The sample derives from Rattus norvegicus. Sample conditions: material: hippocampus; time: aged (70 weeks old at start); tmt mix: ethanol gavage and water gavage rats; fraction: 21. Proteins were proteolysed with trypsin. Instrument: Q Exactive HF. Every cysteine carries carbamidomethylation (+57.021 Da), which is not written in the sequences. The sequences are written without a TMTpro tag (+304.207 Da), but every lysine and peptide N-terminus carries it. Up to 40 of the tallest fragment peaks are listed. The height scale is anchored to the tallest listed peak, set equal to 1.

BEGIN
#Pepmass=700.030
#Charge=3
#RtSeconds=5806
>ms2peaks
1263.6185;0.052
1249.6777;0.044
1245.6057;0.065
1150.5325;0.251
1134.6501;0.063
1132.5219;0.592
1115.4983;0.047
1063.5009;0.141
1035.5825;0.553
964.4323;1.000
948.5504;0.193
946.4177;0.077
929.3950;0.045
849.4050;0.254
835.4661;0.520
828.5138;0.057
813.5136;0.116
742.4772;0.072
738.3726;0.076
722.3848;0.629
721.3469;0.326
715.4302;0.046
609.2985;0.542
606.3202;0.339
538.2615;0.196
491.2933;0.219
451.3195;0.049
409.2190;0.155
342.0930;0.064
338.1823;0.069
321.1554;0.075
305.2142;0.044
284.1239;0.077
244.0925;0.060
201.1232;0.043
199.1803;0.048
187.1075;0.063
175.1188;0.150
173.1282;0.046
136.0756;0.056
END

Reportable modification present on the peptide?
Nope.

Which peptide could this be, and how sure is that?
#1 WDDQDVSLLLAEAYR, very strong, 99%

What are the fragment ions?
136.08 immonium Y; 173.13 internal SL-CO; 175.12 y(1); 187.11 internal VS; 201.12 internal SL; 244.09 internal DQ; 305.21 tag ion; 321.16 y(2)-NH3; 338.18 y(2); 409.22 y(3); 491.29 b(1); 538.26 y(4); 606.32 b(2); 609.30 y(5); 721.35 b(3); 722.38 y(6); 738.37 y(13)-NH3++; 835.47 y(7); 849.41 b(4); 946.42 b(5)-H2O; 948.55 y(8); 964.43 b(5); 1035.58 y(9); 1063.50 b(6); 1132.52 b(7)-H2O; 1134.65 y(10); 1150.53 b(7); 1245.61 b(8)-H2O; 1249.68 y(11); 1263.62 b(8)

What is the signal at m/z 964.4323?
Assignment for m/z 964.4323: b(5), i.e. the first 5 residues (WDDQD), charge 1+.

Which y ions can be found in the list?
y1, y2, y3, y4, y5, y6, y7, y8, y9, y10 and y11.

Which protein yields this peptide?
TBC1 domain family, member 22a (Tbc1d22a, A0A8I5ZPV1), residues 486 to 500; the same sequence is also encoded elsewhere (other genes: 1).

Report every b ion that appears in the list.
b1, b2, b3, b4, b5, b6, b7 and b8.